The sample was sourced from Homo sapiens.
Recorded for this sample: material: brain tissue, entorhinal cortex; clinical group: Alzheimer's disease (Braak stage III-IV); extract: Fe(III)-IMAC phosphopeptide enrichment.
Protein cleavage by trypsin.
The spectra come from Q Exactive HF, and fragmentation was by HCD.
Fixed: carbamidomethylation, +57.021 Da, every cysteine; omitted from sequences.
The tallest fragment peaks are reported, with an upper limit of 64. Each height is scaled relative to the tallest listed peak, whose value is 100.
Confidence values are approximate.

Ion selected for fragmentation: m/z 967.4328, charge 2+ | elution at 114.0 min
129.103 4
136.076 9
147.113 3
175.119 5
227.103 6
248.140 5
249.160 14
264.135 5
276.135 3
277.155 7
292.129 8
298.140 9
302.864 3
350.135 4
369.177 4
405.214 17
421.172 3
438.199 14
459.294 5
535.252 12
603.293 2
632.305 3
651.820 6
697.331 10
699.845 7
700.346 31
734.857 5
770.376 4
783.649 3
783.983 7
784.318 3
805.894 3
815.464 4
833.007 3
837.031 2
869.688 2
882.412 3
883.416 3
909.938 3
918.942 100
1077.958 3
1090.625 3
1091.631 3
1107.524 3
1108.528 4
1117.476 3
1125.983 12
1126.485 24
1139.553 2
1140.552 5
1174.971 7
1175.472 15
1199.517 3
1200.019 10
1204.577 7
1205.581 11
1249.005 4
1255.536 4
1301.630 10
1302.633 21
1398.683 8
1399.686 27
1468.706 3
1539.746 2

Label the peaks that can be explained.
y1 +R = 175.119, y5 = 697.331, y7 +GQ = 882.412, y9 +PQ = 1107.524, y10 +P = 1204.577, y11 +P = 1301.630, y12 +P = 1398.683, y12^2 = 699.845, b2 +PE = 227.103, b3 +A = 298.140, b4 +A = 369.177, b5-98 = 438.199, b6-98 = 535.252, b7-98 = 632.305, b12-98 = 1139.553, imm. Y = 136.076, y7 13C = 883.416, y9 13C = 1108.528

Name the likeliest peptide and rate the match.
PEAAS[Phospho]PPPPQGQPYFDR (prob. 99%)

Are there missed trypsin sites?
None were missed.

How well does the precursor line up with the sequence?
+5.3 ppm, based on a calculated m/z of 967.4276.